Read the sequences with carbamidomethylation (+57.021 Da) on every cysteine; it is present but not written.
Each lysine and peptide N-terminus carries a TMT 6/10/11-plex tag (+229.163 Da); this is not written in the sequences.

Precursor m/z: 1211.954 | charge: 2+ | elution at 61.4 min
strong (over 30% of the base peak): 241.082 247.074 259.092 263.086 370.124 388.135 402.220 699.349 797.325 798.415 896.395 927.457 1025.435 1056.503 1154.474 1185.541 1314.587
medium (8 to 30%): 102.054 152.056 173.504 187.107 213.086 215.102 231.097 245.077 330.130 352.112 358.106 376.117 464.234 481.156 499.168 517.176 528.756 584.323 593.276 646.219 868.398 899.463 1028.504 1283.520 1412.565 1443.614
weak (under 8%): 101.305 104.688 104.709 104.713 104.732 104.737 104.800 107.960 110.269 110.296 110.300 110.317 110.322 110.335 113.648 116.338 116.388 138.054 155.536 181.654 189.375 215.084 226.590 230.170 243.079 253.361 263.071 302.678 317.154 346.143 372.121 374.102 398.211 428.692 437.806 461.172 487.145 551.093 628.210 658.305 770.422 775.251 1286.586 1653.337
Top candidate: GDLS(ph)DVEEEEEEEM(ox)DVDE
Posterior probability: 99%
Also possible: none close
Cleavages seen: 8 of 17; Cleavage: one end was not made by the enzyme; Residues the ladder does not order: G1-D2, L3-D5, E11-V16, D17-E18
Assigned peaks: 263.086 y_2, 402.220 b_2, 797.325 b_5, 896.395 b_6, 1025.435 b_7, 1154.474 b_8, 1283.520 b_9, 1412.565 b_10, 245.077 y_2-18, 584.323 b_4-98, 699.349 b_5-98, 798.415 b_6-98, 927.457 b_7-98, 1056.503 b_8-98, 1185.541 b_9-98, 1314.587 b_10-98, 868.398 a_6, 187.107 int(DV-28), 215.102 int(DV), 231.097 int(EE-28), 241.082 int(EE-18), 259.092 int(EE), 263.071 int(M(ox)D), 330.130 int(DVD), 370.124 int(EEE-18), 388.135 int(EEE), 517.176 int(EEEE), 102.054 imm(E), 230.170 whole tag

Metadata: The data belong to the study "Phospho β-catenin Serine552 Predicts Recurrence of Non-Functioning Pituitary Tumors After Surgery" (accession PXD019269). The biological material was derived from Homo sapiens. Conditions of this sample: material: pituitary tumour tissue; clinical group: non-functioning pituitary tumour; extract: TiO2 phosphopeptide enrichment; tmt channels: non-invasive/non-recurrent (126), invasive (127, 129), recurrent (130); fraction: bRPLC fraction 3. Proteolysis was carried out with trypsin. The measurements used LTQ Orbitrap as the mass spectrometer and HCD for fragmentation.